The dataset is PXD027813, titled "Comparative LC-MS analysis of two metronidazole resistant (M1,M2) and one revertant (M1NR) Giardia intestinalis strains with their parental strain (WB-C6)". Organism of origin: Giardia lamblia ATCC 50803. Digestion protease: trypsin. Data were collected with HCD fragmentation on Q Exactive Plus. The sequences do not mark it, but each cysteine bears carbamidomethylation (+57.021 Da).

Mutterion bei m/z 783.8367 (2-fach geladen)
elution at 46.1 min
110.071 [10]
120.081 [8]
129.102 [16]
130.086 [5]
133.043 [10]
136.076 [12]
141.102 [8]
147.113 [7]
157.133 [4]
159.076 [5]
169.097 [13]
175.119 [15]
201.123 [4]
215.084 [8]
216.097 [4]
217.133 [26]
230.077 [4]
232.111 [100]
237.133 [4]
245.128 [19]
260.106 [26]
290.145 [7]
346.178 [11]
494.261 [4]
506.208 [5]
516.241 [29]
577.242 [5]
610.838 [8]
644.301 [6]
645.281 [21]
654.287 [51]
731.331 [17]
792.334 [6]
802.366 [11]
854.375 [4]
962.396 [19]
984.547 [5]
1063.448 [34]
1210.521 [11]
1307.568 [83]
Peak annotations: 175.119 [y1 +R] | 290.145 [y2 +D] | 516.241 [y4 +PE] | 644.301 [y5 +Q] | 731.331 [y6 +S] | 802.366 [y7 +A] | 962.396 [y8 +C] | 1063.448 [y9 +T] | 1210.521 [y10 +F] | 1307.568 [y11 +P] | 654.287 [y11^2] | 260.106 [b2 +CV] | 645.281 [y11-18^2] | 133.043 [a1] | 232.111 [a2] | 159.076 [AS internal] | 216.097 [SQ internal] | 217.133 [PF-28 internal] | 245.128 [PF internal] | 346.178 [PFT internal] | 506.208 [PFTC internal] | 577.242 [PFTCA internal] | 120.081 [F immonium]
Candidate sequences: {"CVPFTCASQPEDR": "confident, 99%"}
Modified residues: only the fixed ones
Formula: C64H99N19O23S2
Error: -0.9 ppm
Matched intensity: 81%
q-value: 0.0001
Measured neutral mass: 1565.659 Da
Order not shown by the fragments: C1-V2, P10-E11